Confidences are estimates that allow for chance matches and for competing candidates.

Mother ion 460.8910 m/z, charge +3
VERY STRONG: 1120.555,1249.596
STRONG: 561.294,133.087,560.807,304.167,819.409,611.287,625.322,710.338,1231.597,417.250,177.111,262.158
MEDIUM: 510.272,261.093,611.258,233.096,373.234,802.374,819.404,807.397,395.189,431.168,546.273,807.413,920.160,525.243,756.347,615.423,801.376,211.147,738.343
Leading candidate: METSIPDFRER
Estimated confidence: 0.99
Also possible: none
Elemental formula: C58H93N17O20S; Monoisotopic mass: 1379.6503 Da; Cleavages seen: 5 of 10; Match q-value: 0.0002
Fragment ions: 211.147: internal IP | 233.096: a(2) | 261.093: b(2) | 304.167: y(2) | 431.168: b(4)-H2O | 510.272: y(8)++ | 560.807: y(9)++ | 625.322: y(10)++ | 802.374: y(6)-NH3 | 819.409: y(6) | 1120.555: y(9) | 1231.597: y(10)-H2O | 1249.596: y(10)

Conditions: The biological source of the sample is Fasciola hepatica. Recorded for this sample: material: extracellular vesicles from excretory-secretory products; time: adult stage, 5 h culture; extract: gravity flow dialysis isolation. Digest: trypsin.